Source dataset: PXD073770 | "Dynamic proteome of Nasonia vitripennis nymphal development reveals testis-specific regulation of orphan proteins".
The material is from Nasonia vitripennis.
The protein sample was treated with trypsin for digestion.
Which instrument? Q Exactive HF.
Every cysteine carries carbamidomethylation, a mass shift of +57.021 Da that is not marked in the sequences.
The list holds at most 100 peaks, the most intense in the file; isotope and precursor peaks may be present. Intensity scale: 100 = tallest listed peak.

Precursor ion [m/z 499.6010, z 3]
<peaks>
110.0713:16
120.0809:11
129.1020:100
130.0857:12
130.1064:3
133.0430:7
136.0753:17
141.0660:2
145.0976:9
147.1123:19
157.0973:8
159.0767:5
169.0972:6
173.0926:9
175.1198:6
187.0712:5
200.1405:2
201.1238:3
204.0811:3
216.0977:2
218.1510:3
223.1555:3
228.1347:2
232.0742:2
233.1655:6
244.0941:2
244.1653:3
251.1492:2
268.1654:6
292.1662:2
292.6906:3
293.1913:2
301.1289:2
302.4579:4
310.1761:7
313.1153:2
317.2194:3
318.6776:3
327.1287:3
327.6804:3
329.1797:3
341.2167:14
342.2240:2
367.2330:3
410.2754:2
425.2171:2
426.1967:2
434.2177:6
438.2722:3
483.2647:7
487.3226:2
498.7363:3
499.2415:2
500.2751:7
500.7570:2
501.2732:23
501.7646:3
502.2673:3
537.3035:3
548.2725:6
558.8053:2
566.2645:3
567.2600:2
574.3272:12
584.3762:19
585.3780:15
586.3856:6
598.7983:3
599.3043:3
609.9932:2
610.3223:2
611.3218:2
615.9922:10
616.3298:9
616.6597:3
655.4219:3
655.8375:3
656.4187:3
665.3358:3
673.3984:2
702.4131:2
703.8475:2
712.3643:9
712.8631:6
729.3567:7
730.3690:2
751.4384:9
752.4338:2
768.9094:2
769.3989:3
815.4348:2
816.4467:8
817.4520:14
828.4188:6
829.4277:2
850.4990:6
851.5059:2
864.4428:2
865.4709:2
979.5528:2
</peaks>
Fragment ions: 147.1123 y1; 218.1510 y2; 317.2194 y3; 487.3226 y5; 244.1653 y5(2+); 584.3762 y6; 292.6906 y6(2+); 655.4219 y7; 815.4348 y8; 129.1020 y1-H2O; 130.0857 y1-NH3; 200.1405 y2-H2O; 201.1238 y2-NH3; 120.0809 b2-H2O(2+); 566.2645 b6-NH3; 665.3358 b7-NH3; 133.0430 imm(C(cam)); 130.1064 y1-H2O M+1; 293.1913 y6(2+) M+1
Proposed peptides:
* QKDGPGVCAPAVVAK (confidence 0.99)
Chemical formula: C64H109N19O20S
Calculated monoisotopic mass: 1495.7817 Da
Precursor mass error: -0.4 ppm
Intensity explained: 34%
Cleavages seen: 7 of 14
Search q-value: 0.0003
Precursor neutral mass: 1495.781 Da
Order not fixed by the main ion series: Q1-V7, A11-V12